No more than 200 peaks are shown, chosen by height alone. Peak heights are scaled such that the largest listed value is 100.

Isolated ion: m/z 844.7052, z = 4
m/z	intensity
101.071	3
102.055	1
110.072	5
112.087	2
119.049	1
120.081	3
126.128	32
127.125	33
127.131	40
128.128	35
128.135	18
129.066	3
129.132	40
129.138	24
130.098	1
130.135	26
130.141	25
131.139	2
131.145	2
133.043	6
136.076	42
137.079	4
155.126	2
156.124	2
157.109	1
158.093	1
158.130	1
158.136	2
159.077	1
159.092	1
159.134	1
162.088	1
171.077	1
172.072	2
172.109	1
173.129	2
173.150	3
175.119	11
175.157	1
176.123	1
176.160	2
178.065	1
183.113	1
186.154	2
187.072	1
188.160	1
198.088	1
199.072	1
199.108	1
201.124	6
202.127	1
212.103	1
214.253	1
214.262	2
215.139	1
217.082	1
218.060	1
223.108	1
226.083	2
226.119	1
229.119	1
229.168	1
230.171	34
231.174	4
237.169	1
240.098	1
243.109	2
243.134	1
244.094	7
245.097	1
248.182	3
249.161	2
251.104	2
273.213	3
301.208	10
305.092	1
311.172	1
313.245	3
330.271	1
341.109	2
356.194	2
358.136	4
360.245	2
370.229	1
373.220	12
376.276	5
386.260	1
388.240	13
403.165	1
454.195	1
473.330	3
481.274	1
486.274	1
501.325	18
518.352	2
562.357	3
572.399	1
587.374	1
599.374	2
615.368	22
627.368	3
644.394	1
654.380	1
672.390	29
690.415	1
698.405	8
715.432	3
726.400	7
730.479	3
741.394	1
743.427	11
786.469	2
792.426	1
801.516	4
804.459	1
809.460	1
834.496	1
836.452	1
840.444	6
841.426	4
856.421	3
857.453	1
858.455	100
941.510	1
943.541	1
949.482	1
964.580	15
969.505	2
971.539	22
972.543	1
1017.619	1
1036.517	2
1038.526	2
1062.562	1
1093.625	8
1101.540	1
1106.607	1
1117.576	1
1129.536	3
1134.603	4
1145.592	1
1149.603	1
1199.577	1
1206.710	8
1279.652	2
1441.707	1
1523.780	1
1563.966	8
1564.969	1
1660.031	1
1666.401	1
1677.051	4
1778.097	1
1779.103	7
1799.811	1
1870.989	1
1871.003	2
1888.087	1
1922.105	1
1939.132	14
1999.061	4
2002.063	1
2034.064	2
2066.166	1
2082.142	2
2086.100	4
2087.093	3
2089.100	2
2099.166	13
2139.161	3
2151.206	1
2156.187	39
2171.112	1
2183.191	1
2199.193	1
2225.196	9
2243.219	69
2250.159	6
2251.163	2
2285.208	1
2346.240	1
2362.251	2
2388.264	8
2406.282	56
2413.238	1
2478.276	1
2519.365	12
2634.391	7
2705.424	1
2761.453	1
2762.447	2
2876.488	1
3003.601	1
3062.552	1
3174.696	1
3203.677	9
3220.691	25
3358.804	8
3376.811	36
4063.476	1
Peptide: [TMT6plex]-ASLNGADIYSGC[Carbamidomethyl]C[Carbamidomethyl]TLK[TMT6plex]IEYAK[TMT6plex]PTR
Estimated probability: 99%
Molecular formula: C139[13C]12H246N35[15N]3O44S2; Mass error: -0.5 ppm; Share of listed intensity explained: 63%; Cleavages seen: 19 of 23; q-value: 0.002; Protein: Heterogeneous nuclear ribonucleoprotein L (HNRNPL, P14866); Neutral mass: 3374.792 Da; Order not fixed by the main ion series: S10-C13, P22-T23
Peaks accounted for:
- 175.119: y1
- 373.220: y3
- 730.479: y4
- 801.516: y5
- 964.580: y6
- 1093.625: y7
- 1206.710: y8
- 1563.966: y9
- 1677.051: y10
- 1778.097: y11
- 2761.453: y20
- 301.208: b1
- 388.240: b2
- 501.325: b3
- 615.368: b4
- 672.390: b5
- 743.427: b6
- 858.455: b7
- 971.539: b8
- 1134.603: b9
- 3003.601: b21
- 157.109: y1-H2O
- 158.093: y1-NH3
- 356.194: y3-NH3
- 1660.031: y10-NH3
- 2225.196: y15-NH3
- 2388.264: y16-NH3
- 370.229: b2-H2O
- 654.380: b5-H2O
- 726.400: b6-NH3
- 841.426: b7-NH3
- 1117.576: b9-NH3
- 1279.652: b19-NH3^2+
- 273.213: a1
- 360.245: a2
- 473.330: a3
- 587.374: a4
- 644.394: a5
- 715.432: a6
- 943.541: a8
- 1106.607: a9
- 840.444: parent-NH3^4+
- 101.071: GA-CO internal
- 129.066: GA internal
- 159.077: AD-CO internal
- 172.072: NG internal
- 173.129: SL-CO internal
- 183.113: SL-H2O internal
- 187.072: AD internal
- 199.108: PT internal
- 201.124: SL internal
- 215.139: TL internal
- 218.060: GC[Carbamidomethyl] internal
- 223.108: YS-CO internal
- 229.119: DI internal
- 243.109: NGA internal
- 243.134: IE internal
- 244.094: GAD internal
- 251.104: YS internal
- 305.092: SGC[Carbamidomethyl] internal
- 358.136: NGAD internal
- 572.399: TLK[TMT6plex] internal
- 102.055: E immonium
- 112.087: R-NH3 immonium
- 133.043: C(cam) immonium
- 136.076: Y immonium
- 230.171: cleaved tag
- 126.128: reporter
- 127.125: reporter
- 127.131: reporter
- 128.128: reporter
- 128.135: reporter
- 129.132: reporter
- 129.138: reporter
- 130.135: reporter
- 130.141: reporter
- 131.139: reporter
- 131.145: reporter
- 137.079: Y immonium isotope
- 176.123: y1 isotope
- 202.127: SL internal isotope
- 231.174: cleaved tag isotope
- 245.097: GAD internal isotope
- 972.543: b8 isotope
- 1564.969: y9 isotope
- 2762.447: y20 isotope

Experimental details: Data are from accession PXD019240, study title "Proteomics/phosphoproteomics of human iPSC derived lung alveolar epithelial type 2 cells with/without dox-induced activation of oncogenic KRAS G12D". Organism of origin: Homo sapiens. The sample: strain: iPSC line with NKX2-1 GFP and SFTPC tdTomato reporters; material: iPSC-derived alveolar epithelial type 2 cells; genotype: doxycycline-inducible KRAS G12D in AAVS1; extract: whole proteome; tmt mix: doxycycline vs vehicle. Digestion was done with trypsin. The data come from Q Exactive HF-X. Where isotope peaks gave a fragment's charge, it was converted to its singly charged m/z.